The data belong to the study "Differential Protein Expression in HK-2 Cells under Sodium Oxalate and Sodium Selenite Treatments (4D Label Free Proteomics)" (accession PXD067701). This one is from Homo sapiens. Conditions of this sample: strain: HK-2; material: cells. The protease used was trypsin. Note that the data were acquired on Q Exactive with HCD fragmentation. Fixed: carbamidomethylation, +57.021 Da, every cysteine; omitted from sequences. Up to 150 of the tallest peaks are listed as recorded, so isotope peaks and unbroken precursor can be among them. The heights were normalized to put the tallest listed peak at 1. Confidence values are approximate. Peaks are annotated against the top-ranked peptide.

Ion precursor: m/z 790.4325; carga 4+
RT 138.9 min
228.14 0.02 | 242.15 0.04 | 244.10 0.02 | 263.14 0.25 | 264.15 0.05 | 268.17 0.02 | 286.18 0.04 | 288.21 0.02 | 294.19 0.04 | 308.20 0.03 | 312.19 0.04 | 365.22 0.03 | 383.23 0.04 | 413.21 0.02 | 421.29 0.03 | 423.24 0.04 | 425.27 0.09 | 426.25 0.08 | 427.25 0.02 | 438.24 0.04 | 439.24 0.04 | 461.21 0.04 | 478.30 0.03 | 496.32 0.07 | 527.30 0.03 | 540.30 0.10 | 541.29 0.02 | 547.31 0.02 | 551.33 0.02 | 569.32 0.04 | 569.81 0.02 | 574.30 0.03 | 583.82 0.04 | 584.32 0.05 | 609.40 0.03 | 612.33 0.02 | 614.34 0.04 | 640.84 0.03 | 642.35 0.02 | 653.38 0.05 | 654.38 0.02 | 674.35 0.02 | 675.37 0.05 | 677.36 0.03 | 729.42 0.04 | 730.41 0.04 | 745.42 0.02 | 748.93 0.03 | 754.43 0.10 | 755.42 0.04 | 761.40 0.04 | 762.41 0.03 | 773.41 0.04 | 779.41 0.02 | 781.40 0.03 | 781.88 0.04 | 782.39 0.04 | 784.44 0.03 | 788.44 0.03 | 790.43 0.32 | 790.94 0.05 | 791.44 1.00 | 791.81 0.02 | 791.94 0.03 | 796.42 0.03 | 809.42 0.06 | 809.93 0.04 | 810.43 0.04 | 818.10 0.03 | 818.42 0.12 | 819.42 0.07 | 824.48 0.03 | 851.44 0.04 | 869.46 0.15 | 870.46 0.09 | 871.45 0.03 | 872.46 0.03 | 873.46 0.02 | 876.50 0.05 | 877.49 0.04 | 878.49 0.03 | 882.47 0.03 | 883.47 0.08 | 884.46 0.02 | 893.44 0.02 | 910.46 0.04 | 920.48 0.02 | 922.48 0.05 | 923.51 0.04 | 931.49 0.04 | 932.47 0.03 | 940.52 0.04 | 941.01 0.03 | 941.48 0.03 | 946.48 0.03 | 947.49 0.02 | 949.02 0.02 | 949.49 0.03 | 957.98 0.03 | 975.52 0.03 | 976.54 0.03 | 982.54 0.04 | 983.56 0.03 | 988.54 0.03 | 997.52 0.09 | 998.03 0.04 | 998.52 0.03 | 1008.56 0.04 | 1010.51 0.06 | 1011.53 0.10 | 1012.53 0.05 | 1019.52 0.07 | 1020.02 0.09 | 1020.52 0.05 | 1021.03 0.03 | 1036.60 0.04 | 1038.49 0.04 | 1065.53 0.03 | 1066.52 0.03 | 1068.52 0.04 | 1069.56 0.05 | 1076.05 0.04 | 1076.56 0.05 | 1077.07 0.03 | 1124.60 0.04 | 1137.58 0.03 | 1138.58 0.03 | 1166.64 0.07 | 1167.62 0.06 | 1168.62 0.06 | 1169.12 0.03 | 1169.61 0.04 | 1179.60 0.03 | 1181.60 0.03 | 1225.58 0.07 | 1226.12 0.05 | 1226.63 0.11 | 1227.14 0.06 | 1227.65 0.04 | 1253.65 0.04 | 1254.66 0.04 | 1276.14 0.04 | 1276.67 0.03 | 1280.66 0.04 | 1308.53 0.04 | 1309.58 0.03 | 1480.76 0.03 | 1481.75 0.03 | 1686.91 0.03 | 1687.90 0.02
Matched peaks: 790.43 precursor 4+, 869.46 y7, 1226.63 y22 2+ iso1, 540.30 y4, 754.43 y6, 1020.02 y18 2+ iso1, 425.27 b4, 870.46 y7 iso1, 1166.64 y10, 1019.52 y18 2+, 496.32 b5, 809.42 y15 2+, 1010.51 y18-H2O 2+, 1168.62 y21 2+, 1227.14 y22 2+ iso2, 1069.56 y9, 653.38 y5, 675.37 y12-NH3 2+, 1226.12 y22 2+, 1020.52 y18 2+ iso2, 982.54 y8, 1076.05 y19 2+, 383.23 internal-PLTA, 851.44 y7-H2O, 1008.56 b10, 583.82 y10 2+, 1227.65 y22 2+ iso3, 1254.66 y11 iso1, 1253.65 y11, 988.54 b19-NH3 2+, 1169.12 y21 2+ iso1, 1480.76 y14, 609.40 b6, 478.30 b5-H2O, 1481.75 y14 iso1, 288.21 y2, 413.21 internal-PSID, 779.41 y21 3+
What it could be: {"LPLTALVDGQIFCLHGGLSPSIDTLDHIR": "99%"}
Molecular formula: C141H228N38O42S | Calculated mass: 3157.6594 Da | Intensity explained: 31% | Residues whose order the peaks leave open: L1-T4, G9-Q10, F12-L14, G16-L18, D26-H27, I28-R29